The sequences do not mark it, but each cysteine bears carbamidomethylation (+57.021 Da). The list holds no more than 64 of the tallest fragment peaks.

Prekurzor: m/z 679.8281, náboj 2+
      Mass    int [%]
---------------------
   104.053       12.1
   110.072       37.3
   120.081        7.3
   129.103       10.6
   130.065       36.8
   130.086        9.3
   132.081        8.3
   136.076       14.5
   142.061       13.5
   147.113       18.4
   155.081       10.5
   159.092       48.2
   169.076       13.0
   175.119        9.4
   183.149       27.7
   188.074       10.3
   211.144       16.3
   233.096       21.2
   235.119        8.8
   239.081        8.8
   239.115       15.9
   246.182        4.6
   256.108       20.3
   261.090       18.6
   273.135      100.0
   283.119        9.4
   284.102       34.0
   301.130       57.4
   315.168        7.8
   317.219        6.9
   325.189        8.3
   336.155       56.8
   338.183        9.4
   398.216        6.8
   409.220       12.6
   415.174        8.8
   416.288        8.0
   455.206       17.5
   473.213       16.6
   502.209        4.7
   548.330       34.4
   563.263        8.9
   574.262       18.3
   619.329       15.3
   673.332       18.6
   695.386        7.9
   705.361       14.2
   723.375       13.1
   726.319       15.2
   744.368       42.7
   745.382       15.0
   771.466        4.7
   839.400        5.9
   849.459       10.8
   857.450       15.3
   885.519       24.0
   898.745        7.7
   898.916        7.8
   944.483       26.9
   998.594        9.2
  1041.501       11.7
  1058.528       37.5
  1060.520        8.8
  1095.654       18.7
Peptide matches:
1. NWNSLAVTHPGY: secure, 99%
Modified residues: none
Mass error: +0.1 ppm
Measured neutral mass: 1357.642 Da
Explained peaks: 110.072 = immonium H | 136.076 = immonium Y | 155.081 = PG internal | 159.092 = immonium W | 235.119 = HP internal | 239.115 = TH internal | 273.135 = a(2) | 283.119 = b(2)-H2O | 284.102 = b(2)-NH3 | 301.130 = b(2) | 315.168 = NSL internal | 336.155 = y(3) | 338.183 = VTH internal | 409.220 = AVTH internal | 415.174 = b(3) | 455.206 = y(4)-H2O | 473.213 = y(4) | 502.209 = b(4) | 574.262 = y(5) | 673.332 = y(6) | 744.368 = y(7) | 857.450 = y(8) | 944.483 = y(9) | 1041.501 = y(10)-NH3 | 1058.528 = y(10)

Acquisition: Species sampled: Homo sapiens. Experimental condition: material: cells; genotype: wild type EGFR; treatment: EGF; extract: EGFR immunoprecipitate; method: AP-MS, Q Exactive. Fragmentation used: HCD.